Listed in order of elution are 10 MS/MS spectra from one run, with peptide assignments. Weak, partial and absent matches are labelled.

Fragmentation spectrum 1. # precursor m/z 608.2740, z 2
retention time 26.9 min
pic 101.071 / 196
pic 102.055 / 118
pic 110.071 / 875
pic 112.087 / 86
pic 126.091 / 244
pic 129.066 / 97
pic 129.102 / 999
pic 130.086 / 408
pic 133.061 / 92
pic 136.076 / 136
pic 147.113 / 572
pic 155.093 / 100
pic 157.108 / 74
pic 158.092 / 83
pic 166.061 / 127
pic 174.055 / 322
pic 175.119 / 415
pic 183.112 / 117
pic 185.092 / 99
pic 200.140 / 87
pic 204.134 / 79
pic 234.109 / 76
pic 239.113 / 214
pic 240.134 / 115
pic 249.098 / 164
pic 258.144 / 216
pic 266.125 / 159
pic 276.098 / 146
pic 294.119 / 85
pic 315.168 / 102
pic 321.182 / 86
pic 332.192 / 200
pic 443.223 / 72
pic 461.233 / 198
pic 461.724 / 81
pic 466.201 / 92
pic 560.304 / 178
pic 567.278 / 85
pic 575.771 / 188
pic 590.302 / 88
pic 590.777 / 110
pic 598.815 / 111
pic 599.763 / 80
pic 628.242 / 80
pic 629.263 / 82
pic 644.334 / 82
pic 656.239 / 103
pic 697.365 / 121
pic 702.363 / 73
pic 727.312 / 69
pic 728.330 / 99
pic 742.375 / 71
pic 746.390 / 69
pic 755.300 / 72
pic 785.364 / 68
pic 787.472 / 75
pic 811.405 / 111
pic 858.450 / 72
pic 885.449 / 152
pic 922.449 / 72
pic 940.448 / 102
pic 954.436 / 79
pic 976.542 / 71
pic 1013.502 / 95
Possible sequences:
- GW(diox)ENHVEGQK (0.90)
Mods: dioxidation on W2
Intensity explained: 50%
Bond coverage: 7 of 9
Measured neutral mass: 1214.533 Da
Residues the ladder does not order: G1-W2, G8-Q9
Fragment assignments: 101.071 = immonium Q; 102.055 = immonium E; 110.071 = immonium H; 129.102 = y1-H2O; 130.086 = y1-NH3; 147.113 = y1; 258.144 = y2-NH3; 276.098 = b2; 315.168 = y3-NH3; 332.192 = y3; 443.223 = y4-H2O; 461.233 = y4; 461.724 = y8-H2O++; 560.304 = y5; 599.763 = p-NH3++; 628.242 = a5; 656.239 = b5; 697.365 = y6; 811.405 = y7; 940.448 = y8

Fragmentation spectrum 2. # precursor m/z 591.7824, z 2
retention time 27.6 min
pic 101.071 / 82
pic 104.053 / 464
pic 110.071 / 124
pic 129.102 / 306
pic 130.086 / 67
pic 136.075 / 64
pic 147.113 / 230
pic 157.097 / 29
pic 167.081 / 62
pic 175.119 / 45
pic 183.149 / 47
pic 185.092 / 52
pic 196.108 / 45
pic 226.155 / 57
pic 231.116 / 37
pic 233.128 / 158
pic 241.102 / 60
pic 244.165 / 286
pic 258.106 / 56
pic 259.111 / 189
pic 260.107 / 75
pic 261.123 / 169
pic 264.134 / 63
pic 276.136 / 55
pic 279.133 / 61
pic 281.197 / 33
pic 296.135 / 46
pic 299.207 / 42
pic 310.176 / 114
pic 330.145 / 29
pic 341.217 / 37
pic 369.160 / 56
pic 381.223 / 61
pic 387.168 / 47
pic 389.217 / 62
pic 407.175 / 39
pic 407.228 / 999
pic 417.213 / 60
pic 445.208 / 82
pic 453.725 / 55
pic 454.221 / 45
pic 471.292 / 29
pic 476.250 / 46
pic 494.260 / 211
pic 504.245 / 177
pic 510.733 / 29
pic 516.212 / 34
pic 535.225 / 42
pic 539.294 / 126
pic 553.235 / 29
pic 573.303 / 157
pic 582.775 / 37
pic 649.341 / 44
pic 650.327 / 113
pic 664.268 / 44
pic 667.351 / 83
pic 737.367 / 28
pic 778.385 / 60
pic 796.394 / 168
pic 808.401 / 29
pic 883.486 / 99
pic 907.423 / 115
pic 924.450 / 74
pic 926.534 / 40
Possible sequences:
- (fo)-VMQEQGTHPK (0.85)
Mods: formylation on the N-terminus
Intensity explained: 47%
Bond coverage: 7 of 9
Measured neutral mass: 1181.550 Da
Residues the ladder does not order: V1-M2, G6-T7
Fragment assignments: 101.071 = immonium Q; 104.053 = immonium M; 110.071 = immonium H; 129.102 = y1-H2O; 130.086 = y1-NH3; 147.113 = y1; 226.155 = y2-H2O; 231.116 = a2; 241.102 = b2-H2O; 244.165 = y2; 259.111 = b2; 296.135 = int(GTH); 369.160 = b3-H2O; 381.223 = y3; 387.168 = b3; 453.725 = y8-H2O++; 454.221 = y8-NH3++; 516.212 = b4; 539.294 = y5; 582.775 = p-H2O++; 649.341 = y6-H2O; 650.327 = y6-NH3; 667.351 = y6; 778.385 = y7-H2O; 796.394 = y7; 907.423 = y8-NH3; 924.450 = y8

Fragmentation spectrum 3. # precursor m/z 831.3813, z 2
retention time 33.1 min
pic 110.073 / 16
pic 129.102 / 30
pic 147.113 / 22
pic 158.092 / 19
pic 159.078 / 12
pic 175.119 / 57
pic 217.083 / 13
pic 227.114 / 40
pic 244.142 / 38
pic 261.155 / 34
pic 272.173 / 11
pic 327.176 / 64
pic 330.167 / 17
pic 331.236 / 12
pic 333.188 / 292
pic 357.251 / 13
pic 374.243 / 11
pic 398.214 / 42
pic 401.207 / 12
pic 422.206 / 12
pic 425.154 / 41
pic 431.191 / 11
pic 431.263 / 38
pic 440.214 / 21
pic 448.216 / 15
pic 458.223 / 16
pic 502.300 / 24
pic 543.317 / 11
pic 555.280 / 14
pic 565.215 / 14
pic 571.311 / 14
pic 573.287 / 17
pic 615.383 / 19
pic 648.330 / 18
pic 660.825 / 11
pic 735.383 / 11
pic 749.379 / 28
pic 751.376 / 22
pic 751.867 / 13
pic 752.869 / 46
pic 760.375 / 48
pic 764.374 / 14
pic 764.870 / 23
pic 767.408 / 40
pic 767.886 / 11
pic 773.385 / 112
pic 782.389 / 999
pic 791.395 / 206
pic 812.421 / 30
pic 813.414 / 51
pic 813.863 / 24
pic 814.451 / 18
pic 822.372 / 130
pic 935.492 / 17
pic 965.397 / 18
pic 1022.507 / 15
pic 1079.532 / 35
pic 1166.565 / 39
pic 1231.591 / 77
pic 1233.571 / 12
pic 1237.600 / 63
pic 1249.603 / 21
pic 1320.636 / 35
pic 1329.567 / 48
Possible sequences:
- SRT(ph)ASGSSVTSLDGTR (0.98)
Mods: phosphorylation on T3
Intensity explained: 66%
Bond coverage: 10 of 15
Measured neutral mass: 1660.748 Da
Residues the ladder does not order: S1-R2, S7-V9, S11-L12, G14-T15
Fragment assignments: 158.092 = y1-NH3; 159.078 = int(AS); 175.119 = y1; 227.114 = b2-NH3; 244.142 = b2; 327.176 = b3-H3PO4; 333.188 = y3; 398.214 = b4-H3PO4; 425.154 = b3; 431.191 = y4-NH3; 448.216 = y4; 565.215 = b5-H2O; 648.330 = y6; 660.825 = y14-H3PO4++; 749.379 = y7; 782.389 = p-H3PO4++; 822.372 = p-H2O++; 1022.507 = y10; 1079.532 = y11; 1166.565 = y12; 1231.591 = b13-H3PO4; 1237.600 = y13; 1320.636 = y14-H3PO4; 1329.567 = b13

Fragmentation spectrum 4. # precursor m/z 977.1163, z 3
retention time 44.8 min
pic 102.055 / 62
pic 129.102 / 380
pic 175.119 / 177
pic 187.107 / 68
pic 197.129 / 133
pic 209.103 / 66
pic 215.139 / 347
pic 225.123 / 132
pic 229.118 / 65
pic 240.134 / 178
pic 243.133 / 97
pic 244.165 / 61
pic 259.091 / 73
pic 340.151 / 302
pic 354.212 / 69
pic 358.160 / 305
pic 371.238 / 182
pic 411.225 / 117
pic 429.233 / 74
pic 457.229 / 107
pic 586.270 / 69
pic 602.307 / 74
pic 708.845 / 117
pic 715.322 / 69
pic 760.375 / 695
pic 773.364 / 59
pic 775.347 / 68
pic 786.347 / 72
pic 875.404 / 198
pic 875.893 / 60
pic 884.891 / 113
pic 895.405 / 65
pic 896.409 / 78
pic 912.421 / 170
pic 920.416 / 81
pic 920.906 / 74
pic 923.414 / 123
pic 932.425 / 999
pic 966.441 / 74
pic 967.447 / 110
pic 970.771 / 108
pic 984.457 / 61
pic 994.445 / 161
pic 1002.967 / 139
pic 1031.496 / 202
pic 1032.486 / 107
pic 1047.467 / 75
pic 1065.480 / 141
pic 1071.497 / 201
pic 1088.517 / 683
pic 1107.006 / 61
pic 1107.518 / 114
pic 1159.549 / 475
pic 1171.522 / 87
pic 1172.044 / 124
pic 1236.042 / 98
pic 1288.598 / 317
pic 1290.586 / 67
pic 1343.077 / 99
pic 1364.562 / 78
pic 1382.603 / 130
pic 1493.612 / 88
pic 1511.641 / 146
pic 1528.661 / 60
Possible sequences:
- ELDVEEAHAASTEEKEAGVGN(deam)GTC(cam)APVR with an M+2 precursor (0.90)
Mods: deamidation on N21 and carbamidomethylation on C24
Intensity explained: 81%
Bond coverage: 21 of 27
Measured neutral mass: 2928.327 Da (M+2 peak)
Residues the ladder does not order: E1-L2, S11-E13, G22-T23, C24-A25, P26-V27
Fragment assignments: 102.055 = a1; 175.119 = y1; 197.129 = int(PV); 209.103 = int(AH); 215.139 = a2; 225.123 = b2-H2O; 229.118 = int(LD); 243.133 = b2; 259.091 = int(EE); 340.151 = b3-H2O; 354.212 = y3-NH3; 358.160 = b3; 371.238 = y3; 429.233 = a4; 457.229 = b4; 586.270 = b5; 602.307 = y5; 708.845 = y14++; 715.322 = b6; 760.375 = y7; 773.364 = y15++; 786.347 = b7; 875.404 = y8; 875.893 = b16-H2O++; 884.891 = b16++; 920.416 = b17++; 923.414 = b8; 932.425 = y9; 967.447 = y19++; 970.771 = p-NH3+++; 994.445 = b9; 1002.967 = y20++; 1031.496 = y10; 1047.467 = b10-H2O; 1065.480 = b10; 1071.497 = y21++; 1088.517 = y11; 1107.006 = y22++; 1107.518 = y22++ iso1; 1159.549 = y12; 1171.522 = y23++; 1236.042 = y24++; 1288.598 = y13; 1382.603 = b13; 1493.612 = b14-H2O; 1511.641 = b14

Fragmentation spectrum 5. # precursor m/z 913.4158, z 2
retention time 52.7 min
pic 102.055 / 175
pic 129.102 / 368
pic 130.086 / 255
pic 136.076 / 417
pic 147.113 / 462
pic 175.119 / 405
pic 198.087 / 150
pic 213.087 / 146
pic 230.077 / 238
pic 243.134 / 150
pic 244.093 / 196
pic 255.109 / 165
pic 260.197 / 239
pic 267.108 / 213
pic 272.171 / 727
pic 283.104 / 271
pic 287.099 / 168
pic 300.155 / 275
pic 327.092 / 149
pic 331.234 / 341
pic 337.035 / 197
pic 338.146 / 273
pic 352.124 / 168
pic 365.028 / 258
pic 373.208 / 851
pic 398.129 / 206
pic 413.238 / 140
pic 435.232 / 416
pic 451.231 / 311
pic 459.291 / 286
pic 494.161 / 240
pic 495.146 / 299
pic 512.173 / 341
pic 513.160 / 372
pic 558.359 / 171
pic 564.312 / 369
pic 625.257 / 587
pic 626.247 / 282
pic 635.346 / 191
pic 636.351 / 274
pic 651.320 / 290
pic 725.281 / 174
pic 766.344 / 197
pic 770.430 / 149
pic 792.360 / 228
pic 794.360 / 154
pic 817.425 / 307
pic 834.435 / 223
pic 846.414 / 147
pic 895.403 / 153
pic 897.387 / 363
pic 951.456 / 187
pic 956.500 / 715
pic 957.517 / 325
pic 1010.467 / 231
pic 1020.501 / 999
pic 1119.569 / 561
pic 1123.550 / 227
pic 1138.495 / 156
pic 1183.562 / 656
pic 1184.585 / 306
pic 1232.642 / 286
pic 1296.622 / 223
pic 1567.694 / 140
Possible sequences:
- EGGGN(deam)NLYGEEM(ox)VQALK (0.85)
- EGGGNN(deam)LYGEEM(ox)VQALK (0.10)
The site of the modification is ambiguous.
Mods: deamidation on N5 and oxidation on M12
Intensity explained: 46%
Bond coverage: 9 of 16
Measured neutral mass: 1824.817 Da
Residues the ladder does not order: E1-G3, G4-L7, G9-E10, E11-M12
Fragment assignments for the first candidate: 102.055 = a1; 129.102 = y1-H2O; 130.086 = y1-NH3; 136.076 = immonium Y; 147.113 = y1; 230.077 = int(GGN(deam)); 244.093 = b3; 260.197 = y2; 283.104 = b4-H2O; 287.099 = int(GN(deam)N); 331.234 = y3; 398.129 = b5-H2O; 459.291 = y4; 512.173 = b6-H2O; 513.160 = b6-NH3; 558.359 = y5; 625.257 = b7-H2O; 626.247 = b7-NH3; 834.435 = y7; 956.500 = y9-CH4SO; 1020.501 = y9; 1119.569 = y10-CH4SO; 1183.562 = y10; 1232.642 = y11-CH4SO

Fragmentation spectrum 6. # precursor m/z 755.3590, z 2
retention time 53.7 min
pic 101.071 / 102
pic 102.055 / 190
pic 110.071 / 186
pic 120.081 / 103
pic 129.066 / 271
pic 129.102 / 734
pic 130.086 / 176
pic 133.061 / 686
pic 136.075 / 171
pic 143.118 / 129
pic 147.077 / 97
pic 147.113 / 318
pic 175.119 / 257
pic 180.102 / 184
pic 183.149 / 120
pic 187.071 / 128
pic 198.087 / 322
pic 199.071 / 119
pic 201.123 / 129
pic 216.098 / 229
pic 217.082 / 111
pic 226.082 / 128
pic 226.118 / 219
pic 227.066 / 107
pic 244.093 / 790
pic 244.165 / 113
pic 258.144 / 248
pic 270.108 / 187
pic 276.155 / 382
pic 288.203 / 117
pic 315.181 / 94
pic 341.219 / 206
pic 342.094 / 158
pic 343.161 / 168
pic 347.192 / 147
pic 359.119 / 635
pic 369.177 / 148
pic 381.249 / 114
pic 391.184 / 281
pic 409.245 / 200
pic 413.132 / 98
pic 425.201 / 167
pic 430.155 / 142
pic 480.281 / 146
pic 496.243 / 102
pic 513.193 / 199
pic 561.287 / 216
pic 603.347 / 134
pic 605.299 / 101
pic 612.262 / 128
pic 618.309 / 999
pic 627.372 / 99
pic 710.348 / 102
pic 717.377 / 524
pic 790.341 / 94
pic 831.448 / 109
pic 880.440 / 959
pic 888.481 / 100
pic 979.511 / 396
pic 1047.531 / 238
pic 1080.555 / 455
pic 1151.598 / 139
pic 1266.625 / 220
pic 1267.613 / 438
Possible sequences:
- N(deam)QDATVYVGGLDEK (0.80)
- NQ(deam)DATVYVGGLDEK (0.15)
The site of the modification is ambiguous.
Measured neutral mass: 1508.703 Da
Fragment assignments for the first candidate: 101.071 = immonium Q; 102.055 = immonium E; 129.102 = y1-H2O; 130.086 = y1-NH3; 136.075 = immonium Y; 147.113 = y1; 187.071 = int(DA); 201.123 = int(TV); 216.098 = a2; 226.082 = b2-H2O; 227.066 = b2-NH3; 244.093 = b2; 258.144 = y2-H2O; 276.155 = y2; 342.094 = b3-NH3; 343.161 = int(GGLD); 359.119 = b3; 391.184 = y3; 413.132 = b4-NH3; 430.155 = b4; 513.193 = b5-H2O; 561.287 = y5; 612.262 = b6-H2O; 618.309 = y6; 717.377 = y7; 880.440 = y8; 979.511 = y9; 1080.555 = y10; 1151.598 = y11; 1266.625 = y12

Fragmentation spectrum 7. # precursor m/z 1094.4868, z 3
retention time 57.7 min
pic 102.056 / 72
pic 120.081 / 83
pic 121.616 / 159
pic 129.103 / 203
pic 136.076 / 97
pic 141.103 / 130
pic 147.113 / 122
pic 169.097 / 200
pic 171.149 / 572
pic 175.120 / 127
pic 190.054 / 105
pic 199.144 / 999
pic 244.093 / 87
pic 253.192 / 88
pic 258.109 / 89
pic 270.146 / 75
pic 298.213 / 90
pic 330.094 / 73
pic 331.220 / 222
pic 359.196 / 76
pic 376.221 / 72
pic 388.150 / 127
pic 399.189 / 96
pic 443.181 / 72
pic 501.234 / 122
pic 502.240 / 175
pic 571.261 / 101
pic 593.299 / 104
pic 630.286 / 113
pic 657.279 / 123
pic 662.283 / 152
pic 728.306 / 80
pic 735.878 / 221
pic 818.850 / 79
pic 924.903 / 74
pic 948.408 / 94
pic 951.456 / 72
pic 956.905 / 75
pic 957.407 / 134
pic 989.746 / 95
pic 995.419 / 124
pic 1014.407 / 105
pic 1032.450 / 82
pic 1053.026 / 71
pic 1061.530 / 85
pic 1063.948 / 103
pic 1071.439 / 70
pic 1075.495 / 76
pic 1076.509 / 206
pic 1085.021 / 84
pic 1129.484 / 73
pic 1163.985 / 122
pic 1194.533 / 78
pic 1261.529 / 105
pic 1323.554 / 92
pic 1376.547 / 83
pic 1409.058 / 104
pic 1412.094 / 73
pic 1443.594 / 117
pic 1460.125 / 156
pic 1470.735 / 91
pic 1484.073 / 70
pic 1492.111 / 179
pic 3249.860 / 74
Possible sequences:
- VVVPATEEEAEVDEFPTDGEM(ox)SAQEEDRR with an M+1 precursor (0.90)
Mods: oxidation on M21
Intensity explained: 46%
Bond coverage: 11 of 28
Measured neutral mass: 3280.439 Da (M+1 peak)
Residues the ladder does not order: A5-E9, A10-E11, E14-F15, P16-D18, G19-D27
Fragment assignments: 102.056 = immonium E; 120.081 = immonium F; 171.149 = a2; 175.120 = y1; 199.144 = b2; 270.146 = int(PAT); 298.213 = b3; 331.220 = y2; 399.189 = int(PATE); 630.286 = y11-CH4SO++; 662.283 = y11++; 818.850 = y14++; 924.903 = y16-CH4SO++; 956.905 = y16++; 957.407 = y16++ iso1; 1014.407 = y17++; 1063.948 = y18++; 1163.985 = y20++; 1323.554 = y11; 1443.594 = y25++; 1460.125 = y26-CH4SO++; 1492.111 = y26++

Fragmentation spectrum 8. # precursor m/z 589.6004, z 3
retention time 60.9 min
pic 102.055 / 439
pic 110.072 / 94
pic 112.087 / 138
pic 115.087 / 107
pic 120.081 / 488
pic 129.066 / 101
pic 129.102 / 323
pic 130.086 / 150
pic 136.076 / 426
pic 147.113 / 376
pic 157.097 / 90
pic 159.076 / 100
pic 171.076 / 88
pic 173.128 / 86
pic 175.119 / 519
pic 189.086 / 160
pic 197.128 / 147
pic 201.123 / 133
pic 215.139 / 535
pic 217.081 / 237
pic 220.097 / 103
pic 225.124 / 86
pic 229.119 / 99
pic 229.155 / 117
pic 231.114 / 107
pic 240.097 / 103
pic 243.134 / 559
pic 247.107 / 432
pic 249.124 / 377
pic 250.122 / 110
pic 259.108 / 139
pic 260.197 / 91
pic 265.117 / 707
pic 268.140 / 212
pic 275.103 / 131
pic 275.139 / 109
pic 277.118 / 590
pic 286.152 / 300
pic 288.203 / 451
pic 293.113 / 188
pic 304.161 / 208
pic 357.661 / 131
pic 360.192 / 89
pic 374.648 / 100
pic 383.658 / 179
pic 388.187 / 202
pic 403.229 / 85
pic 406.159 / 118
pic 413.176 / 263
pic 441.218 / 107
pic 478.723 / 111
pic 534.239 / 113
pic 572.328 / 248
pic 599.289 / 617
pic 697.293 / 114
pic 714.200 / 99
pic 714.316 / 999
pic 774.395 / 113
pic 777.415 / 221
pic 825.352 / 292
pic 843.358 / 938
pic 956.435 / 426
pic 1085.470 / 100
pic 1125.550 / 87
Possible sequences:
- EYLEFEIEN(deam)GTHER (0.99)
Mods: deamidation on N9
Intensity explained: 67%
Bond coverage: 8 of 13
Measured neutral mass: 1765.779 Da
Residues the ladder does not order: E1-Y2, L3-E6, G10-T11
Fragment assignments: 102.055 = a1; 110.072 = immonium H; 112.087 = immonium R-NH3; 120.081 = immonium F; 136.076 = immonium Y; 159.076 = int(GT); 175.119 = y1; 215.139 = int(LE-CO); 225.124 = int(LE-H2O); 243.134 = int(LE); 249.124 = int(EF-CO); 259.108 = int(EF-H2O); 265.117 = a2; 275.103 = b2-H2O; 277.118 = int(EF); 286.152 = y2-H2O; 293.113 = b2; 304.161 = y2; 357.661 = y6++; 388.187 = b3-H2O; 406.159 = int(EFE); 413.176 = y7-H2O++; 441.218 = y3; 478.723 = y8++; 534.239 = y9-H2O++; 599.289 = y5; 697.293 = y6-NH3; 714.316 = y6; 825.352 = y7-H2O; 843.358 = y7; 956.435 = y8

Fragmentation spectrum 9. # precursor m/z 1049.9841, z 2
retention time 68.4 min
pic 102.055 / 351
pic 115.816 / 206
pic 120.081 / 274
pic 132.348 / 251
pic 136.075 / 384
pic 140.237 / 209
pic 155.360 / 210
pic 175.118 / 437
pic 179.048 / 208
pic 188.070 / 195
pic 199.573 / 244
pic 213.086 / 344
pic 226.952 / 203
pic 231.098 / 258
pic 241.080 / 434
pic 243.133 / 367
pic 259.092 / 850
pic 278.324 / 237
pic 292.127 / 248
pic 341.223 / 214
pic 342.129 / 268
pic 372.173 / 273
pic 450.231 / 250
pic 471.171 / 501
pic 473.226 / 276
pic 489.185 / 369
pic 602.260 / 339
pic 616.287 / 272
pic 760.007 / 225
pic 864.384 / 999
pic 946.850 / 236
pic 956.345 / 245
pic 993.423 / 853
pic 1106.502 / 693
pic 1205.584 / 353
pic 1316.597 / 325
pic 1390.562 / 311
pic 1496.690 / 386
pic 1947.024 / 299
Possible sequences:
- ETEELYQVIEGQNDTMAK with an M+1 precursor (0.90)
Mods: none
Intensity explained: 65%
Bond coverage: 8 of 17
Measured neutral mass: 2097.954 Da (M+1 peak)
Residues the ladder does not order: E1-T2, Y6-Q7, G11-D14, T15-K18
Fragment assignments: 102.055 = a1; 136.075 = immonium Y; 213.086 = b2-H2O; 231.098 = b2; 241.080 = int(EE-H2O); 243.133 = int(EL); 259.092 = int(EE); 292.127 = int(YQ); 342.129 = b3-H2O; 372.173 = int(EEL); 450.231 = y4; 471.171 = b4-H2O; 489.185 = b4; 602.260 = b5; 864.384 = y8; 993.423 = y9; 1106.502 = y10; 1205.584 = y11; 1316.597 = y12-NH3; 1496.690 = y13

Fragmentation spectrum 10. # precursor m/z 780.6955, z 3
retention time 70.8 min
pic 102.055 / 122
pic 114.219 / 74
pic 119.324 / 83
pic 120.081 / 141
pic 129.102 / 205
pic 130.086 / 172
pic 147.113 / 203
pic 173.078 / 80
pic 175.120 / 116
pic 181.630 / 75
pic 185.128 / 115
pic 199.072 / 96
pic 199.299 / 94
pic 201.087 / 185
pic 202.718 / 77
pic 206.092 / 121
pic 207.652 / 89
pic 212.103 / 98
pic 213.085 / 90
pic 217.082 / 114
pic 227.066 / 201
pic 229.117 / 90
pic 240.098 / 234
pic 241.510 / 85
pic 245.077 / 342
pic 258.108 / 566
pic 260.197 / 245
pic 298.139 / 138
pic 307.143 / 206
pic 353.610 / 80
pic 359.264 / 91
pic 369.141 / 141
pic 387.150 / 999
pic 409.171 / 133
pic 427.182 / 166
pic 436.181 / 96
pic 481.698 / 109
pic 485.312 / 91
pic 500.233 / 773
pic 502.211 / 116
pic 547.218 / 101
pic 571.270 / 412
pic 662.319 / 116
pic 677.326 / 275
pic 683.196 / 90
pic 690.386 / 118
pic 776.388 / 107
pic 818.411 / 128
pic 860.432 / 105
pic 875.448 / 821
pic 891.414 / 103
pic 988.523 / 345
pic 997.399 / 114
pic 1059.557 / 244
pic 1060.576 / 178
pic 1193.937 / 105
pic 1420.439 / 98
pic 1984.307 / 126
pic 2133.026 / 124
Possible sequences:
- EDVTLKELM(ox)DEEDVLQEC(cam)K with an M+1 precursor (0.90)
Mods: oxidation on M9 and carbamidomethylation on C18
Intensity explained: 22%
Bond coverage: 7 of 18
Measured neutral mass: 2339.065 Da (M+1 peak)
Residues the ladder does not order: E1-D2, V3-E12, L15-Q16
Fragment assignments: 102.055 = a1; 129.102 = y1-H2O; 130.086 = y1-NH3; 147.113 = y1; 217.082 = a2; 227.066 = b2-H2O; 245.077 = b2; 307.143 = y2; 427.182 = b4-H2O; 436.181 = y3; 547.218 = y4-NH3; 677.326 = y5; 776.388 = y6; 891.414 = y7

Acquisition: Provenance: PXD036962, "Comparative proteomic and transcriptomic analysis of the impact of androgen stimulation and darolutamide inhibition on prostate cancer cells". The sample was prepared from Homo sapiens. Sample conditions: strain: VCaP; material: prostate cancer cell line. The digesting enzyme was trypsin. The instrument in this experiment was Q Exactive Plus; ions were fragmented by HCD.